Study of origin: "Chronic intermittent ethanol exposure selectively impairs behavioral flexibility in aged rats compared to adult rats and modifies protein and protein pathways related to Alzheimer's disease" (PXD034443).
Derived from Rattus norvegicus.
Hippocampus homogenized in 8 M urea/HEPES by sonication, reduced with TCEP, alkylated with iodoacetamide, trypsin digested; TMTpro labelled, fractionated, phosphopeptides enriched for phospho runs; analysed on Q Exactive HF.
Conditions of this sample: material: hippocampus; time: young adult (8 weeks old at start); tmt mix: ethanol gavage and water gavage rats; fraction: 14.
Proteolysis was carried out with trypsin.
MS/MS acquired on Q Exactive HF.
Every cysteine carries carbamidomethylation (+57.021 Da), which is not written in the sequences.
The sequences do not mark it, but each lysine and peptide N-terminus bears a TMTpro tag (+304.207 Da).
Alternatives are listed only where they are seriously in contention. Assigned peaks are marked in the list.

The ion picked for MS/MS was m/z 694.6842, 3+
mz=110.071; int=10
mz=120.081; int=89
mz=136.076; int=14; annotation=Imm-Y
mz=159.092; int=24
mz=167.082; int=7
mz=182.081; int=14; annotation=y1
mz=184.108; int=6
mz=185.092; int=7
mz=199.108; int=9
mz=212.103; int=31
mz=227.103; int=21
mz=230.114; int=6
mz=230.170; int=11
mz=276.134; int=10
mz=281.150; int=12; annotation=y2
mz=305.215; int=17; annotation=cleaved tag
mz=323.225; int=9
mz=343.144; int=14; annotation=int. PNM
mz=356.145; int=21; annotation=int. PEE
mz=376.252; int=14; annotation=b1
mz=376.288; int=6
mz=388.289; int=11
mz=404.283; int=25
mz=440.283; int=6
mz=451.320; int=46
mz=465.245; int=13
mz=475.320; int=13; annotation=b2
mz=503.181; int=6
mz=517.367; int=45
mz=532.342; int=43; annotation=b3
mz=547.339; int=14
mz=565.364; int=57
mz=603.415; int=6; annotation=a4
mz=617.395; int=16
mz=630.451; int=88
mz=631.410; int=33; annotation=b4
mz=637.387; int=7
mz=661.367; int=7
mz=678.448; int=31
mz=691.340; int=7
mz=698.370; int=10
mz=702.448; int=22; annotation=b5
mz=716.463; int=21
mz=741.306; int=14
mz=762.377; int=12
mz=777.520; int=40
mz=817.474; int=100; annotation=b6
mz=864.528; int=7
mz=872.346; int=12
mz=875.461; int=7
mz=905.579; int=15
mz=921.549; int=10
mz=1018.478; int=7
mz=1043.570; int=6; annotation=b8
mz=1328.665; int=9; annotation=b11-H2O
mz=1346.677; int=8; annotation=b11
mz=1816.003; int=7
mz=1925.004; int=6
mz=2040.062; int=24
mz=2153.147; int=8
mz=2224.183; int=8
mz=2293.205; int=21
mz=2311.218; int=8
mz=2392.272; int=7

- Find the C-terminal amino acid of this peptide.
  That is tyrosine (Y).

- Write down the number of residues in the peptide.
  Number of residues: 17.

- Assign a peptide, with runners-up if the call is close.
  {"AVGVADPEESSPNMIVY": "99%"}